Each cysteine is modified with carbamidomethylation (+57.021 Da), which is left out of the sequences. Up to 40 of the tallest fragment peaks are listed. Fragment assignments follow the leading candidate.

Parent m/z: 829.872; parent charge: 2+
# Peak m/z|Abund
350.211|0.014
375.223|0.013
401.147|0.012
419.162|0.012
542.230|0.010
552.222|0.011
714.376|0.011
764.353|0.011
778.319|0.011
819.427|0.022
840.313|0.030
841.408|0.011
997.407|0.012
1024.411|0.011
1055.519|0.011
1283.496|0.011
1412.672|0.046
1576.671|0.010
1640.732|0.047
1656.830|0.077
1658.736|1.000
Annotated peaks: 375.223 is y3+ | 401.147 is b4-H2O+ | 419.162 is b4+ | 764.353 is y14++ | 819.427 is y7+ | 840.313 is b8+ | 1024.411 is b10+ | 1055.519 is y9+ | 1412.672 is y13+ | 1658.736 is precursor+
Potential peptides: {"MDATANDVPSPYEVK + a sodium ion in place of a proton (+21.982 Da) (site open)": "40%", "none of these": "60%"}
Observed mass: 1657.729 Da

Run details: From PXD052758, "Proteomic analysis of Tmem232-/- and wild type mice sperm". The sample was sourced from Mus musculus. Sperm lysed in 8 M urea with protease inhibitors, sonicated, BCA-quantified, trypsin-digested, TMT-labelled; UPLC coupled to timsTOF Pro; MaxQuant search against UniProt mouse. Conditions of this sample: material: sperm from caudal epididymis; time: 8 weeks old; multiplexed genotypes: Tmem232 knockout and wild type. Protein digestion was performed with trypsin. Instrument: timsTOF Pro. The peak lists were processed by MaxQuant, which moves fragments of known charge to their 1+ m/z.